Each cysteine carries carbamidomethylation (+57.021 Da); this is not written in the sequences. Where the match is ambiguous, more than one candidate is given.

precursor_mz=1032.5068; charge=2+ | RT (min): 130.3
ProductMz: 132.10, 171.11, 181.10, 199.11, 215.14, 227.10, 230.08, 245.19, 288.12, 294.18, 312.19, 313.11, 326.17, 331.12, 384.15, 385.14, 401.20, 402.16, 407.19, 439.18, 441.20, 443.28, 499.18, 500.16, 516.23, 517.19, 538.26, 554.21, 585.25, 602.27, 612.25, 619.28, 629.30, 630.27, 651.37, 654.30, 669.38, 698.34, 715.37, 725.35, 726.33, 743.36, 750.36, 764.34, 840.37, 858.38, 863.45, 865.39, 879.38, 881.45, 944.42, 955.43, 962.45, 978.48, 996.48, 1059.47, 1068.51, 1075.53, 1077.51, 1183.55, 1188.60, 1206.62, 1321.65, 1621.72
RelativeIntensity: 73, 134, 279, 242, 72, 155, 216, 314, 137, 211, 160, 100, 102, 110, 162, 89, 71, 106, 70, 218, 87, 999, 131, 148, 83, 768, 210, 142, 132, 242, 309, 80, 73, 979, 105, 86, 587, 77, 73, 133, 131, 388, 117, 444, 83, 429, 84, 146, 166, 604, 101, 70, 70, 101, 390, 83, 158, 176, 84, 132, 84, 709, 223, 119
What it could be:
1. NDTADIIDPIDPDPEPTLI	50%
2. NDTADILDPIDPDPEPTLI	50%
The sequence fits with Ile and with Leu.
Measured neutral mass: 2062.999 Da
Peak labels for the leading candidate: y1 = 132.10; y2 = 245.19; y4 = 443.28; y6 = 669.38; y8 = 881.45; y9 = 996.48; y11 = 1206.62; y12 = 1321.65; b2 = 230.08; b3 = 331.12; b4 = 402.16; b5 = 517.19; b6 = 630.27; b7 = 743.36; b8 = 858.38; b9 = 955.43; b10 = 1068.51; b11 = 1183.55; b15 = 1621.72; y6-H2O = 651.37; y8-H2O = 863.45; y9-H2O = 978.48; y11-H2O = 1188.60; b3-H2O = 313.11; b4-H2O = 384.15; b4-NH3 = 385.14; b5-H2O = 499.18; b5-NH3 = 500.16; b6-H2O = 612.25; b7-H2O = 725.35; b7-NH3 = 726.33; b8-H2O = 840.37; a6 = 602.27; PT-CO internal = 171.11; PT-H2O internal = 181.10; PT internal = 199.11; TL internal = 215.14; PE internal = 227.10; DTA internal = 288.12; PTL-H2O internal = 294.18; PTL internal = 312.19; IDP internal = 326.17; TADI internal = 401.20; PDPE internal = 439.18; DPID internal = 441.20

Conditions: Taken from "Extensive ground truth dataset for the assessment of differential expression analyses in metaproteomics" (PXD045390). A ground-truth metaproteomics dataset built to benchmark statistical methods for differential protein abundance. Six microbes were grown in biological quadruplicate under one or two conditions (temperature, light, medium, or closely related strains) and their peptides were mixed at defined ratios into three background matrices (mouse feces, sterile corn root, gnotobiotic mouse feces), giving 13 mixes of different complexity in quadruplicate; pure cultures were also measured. Protein cleavage by trypsin. Instrument: Orbitrap Exploris 480 (fragmentation by HCD).